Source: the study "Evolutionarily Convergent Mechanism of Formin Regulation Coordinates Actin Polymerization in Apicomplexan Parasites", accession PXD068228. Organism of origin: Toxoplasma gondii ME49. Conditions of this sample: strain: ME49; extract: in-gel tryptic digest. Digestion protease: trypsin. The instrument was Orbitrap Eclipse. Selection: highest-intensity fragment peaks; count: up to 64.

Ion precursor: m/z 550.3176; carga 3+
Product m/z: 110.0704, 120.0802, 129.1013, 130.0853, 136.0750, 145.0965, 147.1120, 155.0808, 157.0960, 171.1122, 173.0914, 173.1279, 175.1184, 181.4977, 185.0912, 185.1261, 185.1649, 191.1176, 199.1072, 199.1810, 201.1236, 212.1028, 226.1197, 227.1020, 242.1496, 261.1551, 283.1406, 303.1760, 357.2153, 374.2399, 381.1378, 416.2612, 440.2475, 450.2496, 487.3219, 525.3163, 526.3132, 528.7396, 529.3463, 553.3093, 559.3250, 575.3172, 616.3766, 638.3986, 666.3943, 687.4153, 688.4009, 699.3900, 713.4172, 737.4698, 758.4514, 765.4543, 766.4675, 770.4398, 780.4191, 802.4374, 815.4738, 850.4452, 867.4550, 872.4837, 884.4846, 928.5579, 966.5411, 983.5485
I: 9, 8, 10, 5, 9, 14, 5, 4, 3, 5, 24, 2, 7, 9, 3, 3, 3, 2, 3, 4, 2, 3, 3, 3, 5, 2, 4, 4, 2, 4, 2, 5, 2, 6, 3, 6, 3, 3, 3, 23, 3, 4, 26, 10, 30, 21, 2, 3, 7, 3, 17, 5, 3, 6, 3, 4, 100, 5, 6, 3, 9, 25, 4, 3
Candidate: AREPVIVNGPEILNK
Confidence in the match: confident, 99%
Other candidates: none found
Modifications: none
Chemical formula: C73H125N21O22
Calculated monoisotopic mass: 1647.9308 Da
Precursor error: +0.1 ppm
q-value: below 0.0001
Species: Toxoplasma gondii
Measured neutral mass: 1647.931 Da
Ion assignments: 129.1013 [y1-18], 130.0853 [y1-17], 147.1120 [y1], 261.1551 [y2], 357.2153 [y6(2+)], 374.2399 [y3], 440.2475 [b8(2+)], 487.3219 [y4], 525.3163 [a5], 553.3093 [b5], 638.3986 [a6], 666.3943 [b6], 713.4172 [y6], 737.4698 [a7], 765.4543 [b7], 770.4398 [y7], 867.4550 [y8-17], 884.4846 [y8], 983.5485 [y9]
Probable second peptide in the scan: TAIGAASLLQR, charge 2, m/z 550.82; its peaks: 173.0914 [b2], 175.1184 [y1], 303.1760 [y2], 416.2612 [y3], 529.3463 [y4], 616.3766 [y5], 687.4153 [y6], 758.4514 [y7], 815.4738 [y8], 928.5579 [y9]